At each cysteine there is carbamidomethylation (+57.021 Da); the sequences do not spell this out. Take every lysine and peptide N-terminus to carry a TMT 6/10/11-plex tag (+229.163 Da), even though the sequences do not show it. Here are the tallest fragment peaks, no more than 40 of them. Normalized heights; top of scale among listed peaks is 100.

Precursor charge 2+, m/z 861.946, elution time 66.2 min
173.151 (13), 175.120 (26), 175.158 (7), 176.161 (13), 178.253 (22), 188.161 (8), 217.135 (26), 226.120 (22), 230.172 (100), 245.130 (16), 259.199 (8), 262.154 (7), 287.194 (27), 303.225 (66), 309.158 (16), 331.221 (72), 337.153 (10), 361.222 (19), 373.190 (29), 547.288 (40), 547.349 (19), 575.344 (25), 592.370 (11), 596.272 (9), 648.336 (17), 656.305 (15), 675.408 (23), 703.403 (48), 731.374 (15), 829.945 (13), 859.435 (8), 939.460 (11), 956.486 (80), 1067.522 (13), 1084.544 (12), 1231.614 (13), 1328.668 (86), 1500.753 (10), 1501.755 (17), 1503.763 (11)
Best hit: TPFQPQM[Oxidation]TGEVSR, 99%
Modified residues: oxidation on M7 | Calculated monoisotopic mass: 1721.8610 Da | Cleavages seen: 8 of 12 | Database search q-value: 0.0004 | Protein match: Flagellar protein (Dhaf_4139, B8FTQ5) | Residues: 12-24 | Stretches of unproven order: P2-F3, P5-M7, G9-E10
Marked peaks: y1 (175.120), tag ion (230.172), y2-NH3 (245.130), y2 (262.154), a1 (303.225), b1 (331.221), y3 (361.222), internal PFQ (373.190), y5 (547.288), a3 (547.349), b3 (575.344), y6 (648.336), a4 (675.408), b4 (703.403), y7-CH4SO (731.374), precursor-CH4SO^2 (829.945), y8-CH4SO (859.435), y9-CH4SO (956.486), y10-CH4SO (1084.544), y11-CH4SO (1231.614), y12-CH4SO (1328.668)

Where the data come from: Biological source: Desulfitobacterium hafniense DCB-2. Conditions of this sample: strain: DCB-2; material: cells; extract: OFF-Gel peptide fraction; fraction: 07. Proteins were subjected to digestion with trypsin. The mass spectrometer used was Orbitrap Fusion Lumos, with HCD as the fragmentation method.